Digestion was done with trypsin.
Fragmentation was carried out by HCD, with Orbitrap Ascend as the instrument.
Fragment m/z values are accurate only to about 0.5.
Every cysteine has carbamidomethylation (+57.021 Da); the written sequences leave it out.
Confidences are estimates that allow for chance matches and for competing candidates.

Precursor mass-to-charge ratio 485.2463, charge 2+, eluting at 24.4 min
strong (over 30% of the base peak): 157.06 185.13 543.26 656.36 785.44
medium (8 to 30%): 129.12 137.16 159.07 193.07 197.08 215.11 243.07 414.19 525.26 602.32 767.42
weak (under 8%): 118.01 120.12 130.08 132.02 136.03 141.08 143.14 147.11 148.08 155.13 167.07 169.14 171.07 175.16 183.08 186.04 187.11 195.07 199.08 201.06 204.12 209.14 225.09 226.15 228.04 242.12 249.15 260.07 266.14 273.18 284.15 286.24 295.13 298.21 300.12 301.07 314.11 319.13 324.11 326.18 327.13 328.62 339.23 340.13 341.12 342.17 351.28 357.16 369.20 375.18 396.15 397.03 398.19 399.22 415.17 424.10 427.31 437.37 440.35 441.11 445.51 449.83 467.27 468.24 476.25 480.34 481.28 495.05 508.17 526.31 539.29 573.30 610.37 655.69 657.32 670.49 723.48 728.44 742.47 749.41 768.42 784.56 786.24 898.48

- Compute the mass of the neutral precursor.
  968.478 Da = 2 × (m/z − 1.00728).

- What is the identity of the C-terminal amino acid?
  R, arginine.

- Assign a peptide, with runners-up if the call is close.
  - ALELENDR[Label:13C(6)15N(4)] (firm, 99%)

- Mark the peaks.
  157.06 -> a2; 185.13 -> y1 or b2; 286.24 -> a3; 300.12 -> y2; 314.11 -> b3; 414.19 -> y3; 415.17 -> y3 M+1; 427.31 -> b4; 525.26 -> y4-H2O; 543.26 -> y4; 656.36 -> y5; 657.32 -> y5 M+1; 767.42 -> b7-H2O or y6-H2O; 785.44 -> y6; 786.24 -> y6 M+1; 898.48 -> y7

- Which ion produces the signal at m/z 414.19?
  At m/z 414.19: y3, corresponding to the last 3 residues (NDR), charge 1+.

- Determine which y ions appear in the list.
  y2, y3, y4, y5, y6 and y7.